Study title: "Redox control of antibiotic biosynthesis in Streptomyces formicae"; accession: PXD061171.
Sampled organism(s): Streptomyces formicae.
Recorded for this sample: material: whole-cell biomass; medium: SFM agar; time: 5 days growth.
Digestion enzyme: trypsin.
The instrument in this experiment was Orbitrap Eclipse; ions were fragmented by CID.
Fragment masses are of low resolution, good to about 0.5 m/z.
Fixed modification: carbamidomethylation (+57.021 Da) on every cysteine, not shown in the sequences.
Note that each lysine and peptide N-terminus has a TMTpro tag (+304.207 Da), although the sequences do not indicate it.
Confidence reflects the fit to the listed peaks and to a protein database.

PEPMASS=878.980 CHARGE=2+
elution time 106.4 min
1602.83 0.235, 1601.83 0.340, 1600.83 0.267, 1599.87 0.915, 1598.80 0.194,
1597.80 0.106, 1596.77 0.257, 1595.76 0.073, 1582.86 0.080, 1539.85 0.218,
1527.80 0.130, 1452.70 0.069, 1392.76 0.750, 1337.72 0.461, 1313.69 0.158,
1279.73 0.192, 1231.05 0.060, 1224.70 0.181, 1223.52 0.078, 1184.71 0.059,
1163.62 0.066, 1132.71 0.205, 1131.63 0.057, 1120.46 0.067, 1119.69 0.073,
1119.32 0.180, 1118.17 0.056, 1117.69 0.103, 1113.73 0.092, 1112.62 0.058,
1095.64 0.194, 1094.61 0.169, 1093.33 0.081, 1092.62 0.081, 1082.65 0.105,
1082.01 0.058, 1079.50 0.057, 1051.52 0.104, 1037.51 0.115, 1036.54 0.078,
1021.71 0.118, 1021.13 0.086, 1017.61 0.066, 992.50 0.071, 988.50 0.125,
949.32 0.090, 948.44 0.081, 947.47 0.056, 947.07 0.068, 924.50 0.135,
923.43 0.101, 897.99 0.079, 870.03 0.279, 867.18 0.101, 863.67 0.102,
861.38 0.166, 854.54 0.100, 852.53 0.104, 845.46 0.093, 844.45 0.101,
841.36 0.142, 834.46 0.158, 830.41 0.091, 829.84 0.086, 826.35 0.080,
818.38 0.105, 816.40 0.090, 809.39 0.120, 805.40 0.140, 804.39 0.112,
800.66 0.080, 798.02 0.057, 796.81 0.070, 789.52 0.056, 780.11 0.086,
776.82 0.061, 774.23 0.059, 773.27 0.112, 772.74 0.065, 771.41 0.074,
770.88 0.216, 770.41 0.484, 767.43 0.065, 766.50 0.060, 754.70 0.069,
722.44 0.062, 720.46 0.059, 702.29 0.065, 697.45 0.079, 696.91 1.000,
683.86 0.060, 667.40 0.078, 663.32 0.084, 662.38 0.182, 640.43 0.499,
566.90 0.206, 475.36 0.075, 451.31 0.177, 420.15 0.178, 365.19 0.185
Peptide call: VLGQYETFAPATR - tentative
Explained peaks:
ion	m/z
y6	662.38
b4	702.29
b7	1095.64
b9	1313.69
b12	1582.86
y9-H2O	1037.51
y11-NH3	1223.52
b8-H2O	1224.70
b10-H2O	1392.76
p-H2O++	870.03
y6 13C	663.32